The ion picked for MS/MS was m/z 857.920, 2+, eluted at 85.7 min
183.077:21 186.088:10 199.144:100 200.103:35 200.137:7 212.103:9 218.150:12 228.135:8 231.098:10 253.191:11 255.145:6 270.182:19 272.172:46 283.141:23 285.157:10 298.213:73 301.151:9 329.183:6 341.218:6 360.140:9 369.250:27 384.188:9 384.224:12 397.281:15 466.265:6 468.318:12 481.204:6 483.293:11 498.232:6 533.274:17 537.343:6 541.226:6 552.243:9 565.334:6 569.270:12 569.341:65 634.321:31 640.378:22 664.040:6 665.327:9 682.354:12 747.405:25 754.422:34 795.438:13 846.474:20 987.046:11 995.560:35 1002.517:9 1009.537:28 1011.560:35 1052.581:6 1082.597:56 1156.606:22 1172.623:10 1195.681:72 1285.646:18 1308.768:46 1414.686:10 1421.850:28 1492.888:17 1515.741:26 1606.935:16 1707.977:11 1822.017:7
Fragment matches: y2 +AK (218.15), y4 +WE (533.27), y5 +T (634.32), y6 +I (747.41), y7 +V (846.47), y8 +Y (1009.54), y9 +F (1156.61), y10 +E (1285.65), y11 +E (1414.69), y12 +T (1515.74), b2 +AQ (200.10), b3 +T (301.15), y3-H2O (329.18), b2-NH3 (183.08), b3-H2O (283.14), b5-H2O (541.23), internal TEE (360.14)
Proposed peptides:
1) AQTEEFYVITWEAK (confidence 99%)
Observed mass: 1713.825 Da

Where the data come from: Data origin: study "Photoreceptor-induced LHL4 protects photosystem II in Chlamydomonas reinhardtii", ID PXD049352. In terms of species, the sample is from Chlamydomonas reinhardtii. The digest was prepared with trypsin. Mass spectrometer: Orbitrap Exploris 480.